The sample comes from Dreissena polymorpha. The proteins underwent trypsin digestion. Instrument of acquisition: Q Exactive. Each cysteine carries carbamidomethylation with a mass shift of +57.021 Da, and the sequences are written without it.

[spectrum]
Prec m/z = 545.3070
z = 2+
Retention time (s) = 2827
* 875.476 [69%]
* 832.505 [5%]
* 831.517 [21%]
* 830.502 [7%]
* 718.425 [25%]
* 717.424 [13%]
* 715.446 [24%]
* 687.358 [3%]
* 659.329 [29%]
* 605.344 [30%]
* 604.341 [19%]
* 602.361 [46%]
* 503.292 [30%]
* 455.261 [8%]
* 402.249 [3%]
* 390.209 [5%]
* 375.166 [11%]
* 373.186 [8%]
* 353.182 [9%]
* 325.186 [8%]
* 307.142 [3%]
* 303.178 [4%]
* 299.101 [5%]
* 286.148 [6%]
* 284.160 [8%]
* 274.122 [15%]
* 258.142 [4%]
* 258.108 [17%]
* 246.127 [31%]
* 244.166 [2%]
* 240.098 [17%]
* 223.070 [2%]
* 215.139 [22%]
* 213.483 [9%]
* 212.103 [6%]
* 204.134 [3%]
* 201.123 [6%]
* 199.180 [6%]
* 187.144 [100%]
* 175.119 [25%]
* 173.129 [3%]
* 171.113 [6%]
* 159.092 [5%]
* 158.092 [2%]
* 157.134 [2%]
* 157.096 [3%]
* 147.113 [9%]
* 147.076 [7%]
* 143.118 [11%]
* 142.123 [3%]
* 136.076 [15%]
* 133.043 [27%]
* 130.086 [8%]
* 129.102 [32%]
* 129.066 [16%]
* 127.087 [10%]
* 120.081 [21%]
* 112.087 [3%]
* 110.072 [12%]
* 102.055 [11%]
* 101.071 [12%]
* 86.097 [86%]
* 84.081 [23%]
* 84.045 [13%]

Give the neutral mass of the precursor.
In daltons, 1088.599, from (m/z − 1.00728) × 2.

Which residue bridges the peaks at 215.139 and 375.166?
Gap 160.027: cysteine (C) with carbamidomethylation, residue mass 160.031.

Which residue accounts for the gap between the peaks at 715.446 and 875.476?
The match is cysteine (C) with carbamidomethylation: gap 160.030, residue mass 160.031.

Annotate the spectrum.
m/z 175.119: y1
m/z 303.178: y2
m/z 402.249: y3
m/z 503.292: y4
m/z 602.361: y5
m/z 715.446: y6
m/z 875.476: y7
m/z 215.139: b2
m/z 375.166: b3
m/z 158.092: y1-NH3
m/z 286.148: y2-NH3
m/z 187.144: a2
m/z 173.129: int VT-CO
m/z 201.123: int VT
m/z 246.127: int IC-CO
m/z 274.122: int IC
m/z 84.045: immonium Q-NH3
m/z 86.097: immonium L/I
m/z 101.071: immonium Q
m/z 112.087: immonium R-NH3
m/z 133.043: immonium C(cam)

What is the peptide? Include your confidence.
{"TICIVTVQR": 0.99}

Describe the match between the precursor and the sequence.
The calculated m/z comes out at 545.3079, for an error of -1.6 ppm.

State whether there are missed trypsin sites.
No, none.

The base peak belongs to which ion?
mz=187.144; ion=a2; description=the first 2 residues (TI), charge 1+, minus CO